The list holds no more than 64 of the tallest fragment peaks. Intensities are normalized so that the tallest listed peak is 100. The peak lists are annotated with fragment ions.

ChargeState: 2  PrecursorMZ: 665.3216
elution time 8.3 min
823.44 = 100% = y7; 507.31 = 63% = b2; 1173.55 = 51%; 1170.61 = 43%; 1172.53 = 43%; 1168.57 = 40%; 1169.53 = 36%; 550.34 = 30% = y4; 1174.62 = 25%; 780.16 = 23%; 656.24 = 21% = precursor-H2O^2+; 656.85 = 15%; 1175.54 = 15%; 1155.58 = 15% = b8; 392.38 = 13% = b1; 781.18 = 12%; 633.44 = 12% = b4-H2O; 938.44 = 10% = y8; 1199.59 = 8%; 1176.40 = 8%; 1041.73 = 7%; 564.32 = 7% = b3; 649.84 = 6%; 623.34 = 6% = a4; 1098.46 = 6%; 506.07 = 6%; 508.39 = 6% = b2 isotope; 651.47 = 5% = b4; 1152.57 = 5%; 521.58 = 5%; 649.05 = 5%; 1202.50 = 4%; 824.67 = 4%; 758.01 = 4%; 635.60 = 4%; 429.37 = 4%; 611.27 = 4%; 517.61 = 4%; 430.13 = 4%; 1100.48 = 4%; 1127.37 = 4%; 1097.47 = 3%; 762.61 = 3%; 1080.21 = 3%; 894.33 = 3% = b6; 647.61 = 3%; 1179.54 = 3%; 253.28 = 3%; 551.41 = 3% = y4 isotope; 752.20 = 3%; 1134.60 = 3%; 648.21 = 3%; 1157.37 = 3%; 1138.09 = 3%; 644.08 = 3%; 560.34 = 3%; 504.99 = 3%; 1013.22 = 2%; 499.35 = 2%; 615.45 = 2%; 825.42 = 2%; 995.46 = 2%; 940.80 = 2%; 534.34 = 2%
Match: [+304.2071]-SDGSENFNR
Confidence in the match: very high
Also possible: none in contention
Modifications: a TMTpro tag on the N-terminus
Molecular formula: C48[13C]7H85N15[15N]2O21
Monoisotopic mass: 1328.6281 Da
Mass error: +0.4 ppm
Explained intensity: 39%
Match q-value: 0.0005
From protein: Fibrinogen-like protein 1 (Fgl1, Q71KU9)
Protein's organism: Mus musculus
Order taken from the database: F7-N8

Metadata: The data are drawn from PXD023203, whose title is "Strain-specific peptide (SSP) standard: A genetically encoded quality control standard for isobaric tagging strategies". Taxon: Mus musculus. A TMTpro 16-plex reference sample built from liver proteomes of eight genetically divergent mouse strains serves as a standard to measure reporter-ion interference, using peptides carrying strain-specific missense variants. The same mixed standard was injected in triplicate with three acquisition methods (high-resolution MS2, SPS-MS3, real-time-search MS3), each with and without FAIMS ion mobility. The sample: material: liver; mixed channels: liver from 8 mouse strains (129S1/SvImJ, A/J, C57BL/6J, CAST/EiJ, NOD/ShiLtJ, NZO/HlLtJ, PWK/PhJ, WSB/EiJ). Cleavage enzyme: trypsin. Fragmentation by CID; spectra measured on Orbitrap Eclipse. Expect fragment mass errors of up to 0.5 m/z.